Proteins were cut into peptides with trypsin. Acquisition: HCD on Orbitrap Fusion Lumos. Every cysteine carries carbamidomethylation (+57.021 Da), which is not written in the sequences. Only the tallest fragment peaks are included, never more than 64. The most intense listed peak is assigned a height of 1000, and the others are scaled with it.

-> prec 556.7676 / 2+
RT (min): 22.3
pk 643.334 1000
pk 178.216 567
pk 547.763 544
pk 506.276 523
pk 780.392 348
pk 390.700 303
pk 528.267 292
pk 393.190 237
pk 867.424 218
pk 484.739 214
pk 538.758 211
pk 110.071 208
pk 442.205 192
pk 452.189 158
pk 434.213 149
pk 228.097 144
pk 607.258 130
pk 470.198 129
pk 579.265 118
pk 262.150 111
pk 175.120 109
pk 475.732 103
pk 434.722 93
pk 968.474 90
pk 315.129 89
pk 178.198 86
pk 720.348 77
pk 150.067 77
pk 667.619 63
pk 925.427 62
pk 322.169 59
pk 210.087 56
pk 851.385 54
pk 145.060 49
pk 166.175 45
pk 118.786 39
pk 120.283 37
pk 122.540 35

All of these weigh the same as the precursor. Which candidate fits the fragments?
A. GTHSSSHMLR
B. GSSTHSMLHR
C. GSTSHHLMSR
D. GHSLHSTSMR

Option C, GSTSHHLMSR. Matches (b and y ions) = 4 for A, 9 for B, 17 for C and 3 for D.

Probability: 99%
Explained peaks: 643.334 -> y5, 547.763 -> prec-H2O²⁺, 506.276 -> y4, 780.392 -> y6, 390.700 -> y6²⁺, 393.190 -> y3, 867.424 -> y7, 484.739 -> y8²⁺, 110.071 -> immonium H, 442.205 -> a5, 452.189 -> b5-H2O, 434.213 -> y7²⁺, 228.097 -> b3-H2O, 607.258 -> b6, 470.198 -> b5, 579.265 -> a6, 262.150 -> y2, 175.120 -> y1, 475.732 -> y8-H2O²⁺, 968.474 -> y8, 315.129 -> b4-H2O, 720.348 -> b7, 322.169 -> y5²⁺, 851.385 -> b8, 145.060 -> b2